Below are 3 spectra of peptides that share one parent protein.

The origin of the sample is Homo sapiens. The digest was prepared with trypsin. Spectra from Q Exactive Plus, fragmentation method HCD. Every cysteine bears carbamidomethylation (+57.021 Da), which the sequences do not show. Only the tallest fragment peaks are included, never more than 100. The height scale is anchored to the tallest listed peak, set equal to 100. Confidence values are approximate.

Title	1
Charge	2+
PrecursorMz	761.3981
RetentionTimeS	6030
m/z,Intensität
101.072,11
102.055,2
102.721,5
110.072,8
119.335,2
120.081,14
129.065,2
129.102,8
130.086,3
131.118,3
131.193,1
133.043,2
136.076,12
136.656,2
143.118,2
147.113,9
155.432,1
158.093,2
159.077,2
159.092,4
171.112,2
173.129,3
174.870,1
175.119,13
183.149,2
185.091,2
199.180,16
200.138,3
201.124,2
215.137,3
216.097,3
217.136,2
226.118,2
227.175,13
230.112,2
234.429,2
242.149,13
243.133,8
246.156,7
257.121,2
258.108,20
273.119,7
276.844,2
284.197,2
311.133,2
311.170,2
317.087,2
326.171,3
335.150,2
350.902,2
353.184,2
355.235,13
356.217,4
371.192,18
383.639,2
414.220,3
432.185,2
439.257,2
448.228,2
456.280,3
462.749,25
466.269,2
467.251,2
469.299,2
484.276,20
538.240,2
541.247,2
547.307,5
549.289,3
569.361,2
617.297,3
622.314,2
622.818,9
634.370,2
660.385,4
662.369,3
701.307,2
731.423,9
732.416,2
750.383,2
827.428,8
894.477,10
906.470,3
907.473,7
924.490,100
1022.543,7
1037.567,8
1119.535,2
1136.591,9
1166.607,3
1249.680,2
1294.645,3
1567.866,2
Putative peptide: TGNLNQYAIVLCR
Est. probability: 99%
Identified fragments: 175.119: y1; 136.076: Y immonium; 101.072: Q immonium; 894.477: y7; 731.423: y6; 1136.591: y9; 273.119: b3; 1022.543: y8; 547.307: y4; 660.385: y5; 159.077: b2; 1249.680: y10; 133.043: C(cam) immonium; 158.093: y1-NH3; 448.228: y3; 335.150: y2
Probably mixed in: ILQELPPLGGGAEAR, 2+, precursor 760.93. Ions: 227.175: b2; 246.156: y2; 355.235: b3; 484.276: b4; 617.297: y7; 924.490: y10; 1037.567: y11

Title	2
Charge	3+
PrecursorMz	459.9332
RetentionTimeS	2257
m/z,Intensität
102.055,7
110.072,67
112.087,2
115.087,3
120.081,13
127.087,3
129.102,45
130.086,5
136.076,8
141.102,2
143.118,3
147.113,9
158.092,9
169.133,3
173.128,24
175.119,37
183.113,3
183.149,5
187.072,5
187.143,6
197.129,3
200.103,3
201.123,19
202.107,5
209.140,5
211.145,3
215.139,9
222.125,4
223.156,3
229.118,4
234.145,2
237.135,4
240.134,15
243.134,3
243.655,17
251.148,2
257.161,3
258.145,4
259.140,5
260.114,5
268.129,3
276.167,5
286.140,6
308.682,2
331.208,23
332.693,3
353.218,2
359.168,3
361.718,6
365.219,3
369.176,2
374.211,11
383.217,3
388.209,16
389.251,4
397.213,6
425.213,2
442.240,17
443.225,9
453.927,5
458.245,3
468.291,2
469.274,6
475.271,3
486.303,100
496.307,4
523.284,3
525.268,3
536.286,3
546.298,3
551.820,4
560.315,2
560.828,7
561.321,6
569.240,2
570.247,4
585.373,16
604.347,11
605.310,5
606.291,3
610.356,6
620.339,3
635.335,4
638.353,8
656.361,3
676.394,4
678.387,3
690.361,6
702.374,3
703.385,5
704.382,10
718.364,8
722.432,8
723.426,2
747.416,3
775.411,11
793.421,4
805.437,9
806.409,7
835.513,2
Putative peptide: EKEGVLHVPITR
Est. probability: 99%
Identified fragments: 486.303: y4; 110.072: H immonium; 175.119: y1; 331.208: y9+++; 243.655: y4++; 585.373: y5; 388.209: b7-H2O++; 240.134: b2-H2O; 775.411: b7-H2O; 158.092: y1-NH3; 215.139: IT internal; 722.432: y6; 638.353: b6-H2O; 102.055: a1; 560.828: y10++; 469.274: y4-NH3; 187.143: IT-CO internal; 286.140: EGV internal; 397.213: b7++; 361.718: y6++; 276.167: y2; 453.927: precursor-H2O+++; 183.149: PI-CO internal; 259.140: y2-NH3; 187.072: EG internal; 209.140: HV-CO internal; 258.145: b2; 793.421: b7; 551.820: b10++; 496.307: y9++; 389.251: y3; 237.135: HV internal; 656.361: b6; 525.268: b5-H2O; 211.145: PI internal; 197.129: VP internal; 223.156: LH-CO internal; 169.133: VP-CO internal; 268.129: EGV-H2O internal; 468.291: y4-H2O; 112.087: R-NH3 immonium; 251.148: LH internal; 369.176: b3-H2O; 835.513: y7

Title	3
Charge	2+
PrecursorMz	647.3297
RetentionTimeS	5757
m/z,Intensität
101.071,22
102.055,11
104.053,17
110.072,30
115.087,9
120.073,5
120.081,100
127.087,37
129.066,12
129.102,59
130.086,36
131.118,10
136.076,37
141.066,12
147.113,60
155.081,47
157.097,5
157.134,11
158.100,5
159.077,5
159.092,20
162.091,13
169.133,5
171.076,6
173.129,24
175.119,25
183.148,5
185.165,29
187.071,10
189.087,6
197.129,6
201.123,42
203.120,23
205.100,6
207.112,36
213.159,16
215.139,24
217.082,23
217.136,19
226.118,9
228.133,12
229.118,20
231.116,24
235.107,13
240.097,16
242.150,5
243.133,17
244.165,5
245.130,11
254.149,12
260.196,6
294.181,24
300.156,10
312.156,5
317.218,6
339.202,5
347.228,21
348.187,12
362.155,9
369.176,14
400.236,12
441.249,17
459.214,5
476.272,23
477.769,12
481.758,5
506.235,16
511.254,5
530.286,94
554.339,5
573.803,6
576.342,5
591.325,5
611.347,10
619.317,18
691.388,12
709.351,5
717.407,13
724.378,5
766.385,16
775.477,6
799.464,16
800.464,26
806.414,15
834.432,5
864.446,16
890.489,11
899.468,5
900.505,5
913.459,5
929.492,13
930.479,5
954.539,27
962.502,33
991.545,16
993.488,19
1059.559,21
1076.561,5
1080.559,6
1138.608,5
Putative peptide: FSPGVDHIFFK
Est. probability: 90%
Identified fragments: 120.081: F immonium; 530.286: y9++; 147.113: y1; 129.102: y1-H2O; 130.086: y1-NH3; 207.112: a2; 962.502: y8; 110.072: H immonium; 294.181: y2; 1059.559: y9; 619.317: PGVDHI internal; 441.249: y3; 506.235: PGVDH internal; 806.414: y6; 369.176: PGVD internal; 235.107: b2; 254.149: PGV internal; 691.388: y5; 573.803: y10++; 554.339: y4; 481.758: y8++

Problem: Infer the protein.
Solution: Extracellular matrix organizing protein FRAS1 (FRAS1, Q86XX4).